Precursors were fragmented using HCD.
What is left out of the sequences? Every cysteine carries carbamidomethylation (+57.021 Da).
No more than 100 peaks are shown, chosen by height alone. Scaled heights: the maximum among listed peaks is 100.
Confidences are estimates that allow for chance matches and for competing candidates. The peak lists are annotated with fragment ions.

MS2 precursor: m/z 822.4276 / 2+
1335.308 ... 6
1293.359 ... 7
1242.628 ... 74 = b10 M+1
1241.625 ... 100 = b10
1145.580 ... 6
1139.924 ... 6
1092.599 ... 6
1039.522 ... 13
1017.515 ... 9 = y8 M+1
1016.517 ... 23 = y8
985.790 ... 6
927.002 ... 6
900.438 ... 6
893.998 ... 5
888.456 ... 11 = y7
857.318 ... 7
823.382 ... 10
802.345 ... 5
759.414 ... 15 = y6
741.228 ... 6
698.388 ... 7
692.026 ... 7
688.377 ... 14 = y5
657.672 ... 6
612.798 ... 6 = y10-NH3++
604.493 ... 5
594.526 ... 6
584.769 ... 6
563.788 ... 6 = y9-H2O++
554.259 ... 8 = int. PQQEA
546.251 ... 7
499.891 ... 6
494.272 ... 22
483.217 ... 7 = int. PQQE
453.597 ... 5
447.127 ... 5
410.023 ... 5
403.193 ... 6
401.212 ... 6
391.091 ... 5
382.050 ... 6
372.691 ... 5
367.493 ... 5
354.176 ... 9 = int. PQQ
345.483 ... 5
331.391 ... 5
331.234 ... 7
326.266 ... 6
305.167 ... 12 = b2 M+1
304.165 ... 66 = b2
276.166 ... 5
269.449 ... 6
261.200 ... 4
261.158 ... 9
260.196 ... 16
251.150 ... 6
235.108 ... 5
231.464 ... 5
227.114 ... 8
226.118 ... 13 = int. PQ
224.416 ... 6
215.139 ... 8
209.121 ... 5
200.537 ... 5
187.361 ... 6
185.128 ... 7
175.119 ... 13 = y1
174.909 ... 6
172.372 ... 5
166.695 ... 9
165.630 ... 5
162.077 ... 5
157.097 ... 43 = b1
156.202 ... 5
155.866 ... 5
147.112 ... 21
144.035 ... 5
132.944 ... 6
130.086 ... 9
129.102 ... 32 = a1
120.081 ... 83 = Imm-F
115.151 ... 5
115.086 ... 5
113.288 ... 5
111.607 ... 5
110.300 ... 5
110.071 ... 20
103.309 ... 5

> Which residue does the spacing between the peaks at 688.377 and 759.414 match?
The difference is 71.037, which corresponds to alanine (A), residue mass 71.037.

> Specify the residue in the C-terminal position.
Arginine, written R.

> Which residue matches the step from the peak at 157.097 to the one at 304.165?
For a gap of 147.068, the match is phenylalanine (F), with residue mass 147.068.

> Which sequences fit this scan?
#1 (carb)-LFVPQQEAWVVER	secure, 98%

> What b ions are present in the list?
b1, b2 and b10.

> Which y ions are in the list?
y1, y5, y6, y7 and y8.

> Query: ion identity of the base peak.
m/z 1241.625, ion b10, the first 10 residues (LFVPQQEAWV), charge 1+.